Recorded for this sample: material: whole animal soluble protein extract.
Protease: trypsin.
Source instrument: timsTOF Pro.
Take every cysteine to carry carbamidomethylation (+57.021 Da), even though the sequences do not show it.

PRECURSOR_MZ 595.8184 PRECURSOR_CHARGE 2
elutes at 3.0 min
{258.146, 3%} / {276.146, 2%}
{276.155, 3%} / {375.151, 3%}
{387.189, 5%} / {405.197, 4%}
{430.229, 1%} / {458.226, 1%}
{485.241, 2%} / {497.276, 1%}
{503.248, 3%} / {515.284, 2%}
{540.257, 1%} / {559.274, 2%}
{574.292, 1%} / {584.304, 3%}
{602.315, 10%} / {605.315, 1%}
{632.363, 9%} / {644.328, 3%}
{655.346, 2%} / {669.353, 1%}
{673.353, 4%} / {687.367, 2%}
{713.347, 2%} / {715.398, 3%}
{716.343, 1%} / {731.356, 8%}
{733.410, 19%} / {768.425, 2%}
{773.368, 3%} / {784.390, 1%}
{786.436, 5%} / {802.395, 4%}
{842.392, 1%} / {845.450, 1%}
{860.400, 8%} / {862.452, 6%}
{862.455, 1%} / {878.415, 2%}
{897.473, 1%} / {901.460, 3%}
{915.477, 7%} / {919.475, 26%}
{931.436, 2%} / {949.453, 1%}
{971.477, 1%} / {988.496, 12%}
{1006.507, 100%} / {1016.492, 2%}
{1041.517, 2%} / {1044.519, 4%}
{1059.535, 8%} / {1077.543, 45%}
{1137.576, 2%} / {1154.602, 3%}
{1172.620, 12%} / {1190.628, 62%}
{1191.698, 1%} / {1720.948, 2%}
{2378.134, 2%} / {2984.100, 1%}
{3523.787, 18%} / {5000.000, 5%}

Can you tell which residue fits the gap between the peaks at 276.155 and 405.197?
The gap equals 129.042 and corresponds to glutamate (E), which has a residue mass of 129.043.

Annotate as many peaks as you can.
y2 at 276.155, y3 at 405.197, y5 at 632.363, y6 at 733.410, y7 at 862.452, y8 at 919.475, y9 at 1006.507, y10 at 1077.543, b5 at 458.226, b6 at 559.274, b7 at 687.367, b8 at 786.436, b9 at 915.477, b10 at 1044.519, y2-H2O at 258.146, y3-H2O at 387.189, y6-H2O at 715.398, y8-H2O at 901.460, y9-H2O at 988.496, y10-H2O at 1059.535, b7-H2O at 669.353, b8-H2O at 768.425, b9-H2O at 897.473, a5 at 430.229, prec at 1190.628, int(SGET) at 375.151

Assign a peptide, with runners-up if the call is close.
LASGETKVEEK (very high, 99%)